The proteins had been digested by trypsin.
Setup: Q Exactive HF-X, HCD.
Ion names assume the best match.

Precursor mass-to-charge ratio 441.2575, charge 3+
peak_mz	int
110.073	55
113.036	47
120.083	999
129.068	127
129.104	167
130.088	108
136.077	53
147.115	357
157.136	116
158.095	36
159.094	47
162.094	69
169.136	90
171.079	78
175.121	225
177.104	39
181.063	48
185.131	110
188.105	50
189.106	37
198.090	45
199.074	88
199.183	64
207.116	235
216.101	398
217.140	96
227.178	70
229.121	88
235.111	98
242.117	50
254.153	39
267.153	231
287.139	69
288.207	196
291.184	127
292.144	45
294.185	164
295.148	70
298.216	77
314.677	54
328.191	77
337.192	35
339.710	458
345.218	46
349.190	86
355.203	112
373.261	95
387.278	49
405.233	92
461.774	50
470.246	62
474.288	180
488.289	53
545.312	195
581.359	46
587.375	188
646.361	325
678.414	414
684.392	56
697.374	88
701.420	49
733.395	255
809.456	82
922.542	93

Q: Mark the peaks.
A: 175.121 y1, 288.207 y2, 387.278 y3, 581.359 y4, 291.184 y4++, 678.414 y5, 339.710 y5++, 809.456 y6, 405.233 y6++, 922.542 y7, 461.774 y7++, 216.101 b2, 287.139 b3, 158.095 y1-NH3, 198.090 b2-H2O, 199.074 b2-NH3, 188.105 a2, 298.216 int. AIL, 110.073 immonium H

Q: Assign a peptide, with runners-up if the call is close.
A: TNAILMPH(+57.02)VIR (highly likely, 90%)

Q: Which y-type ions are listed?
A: y1, y2, y3, y4, y5, y6 and y7.

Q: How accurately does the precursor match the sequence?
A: The m/z should be 441.2518 in theory, so the error is +12.9 ppm.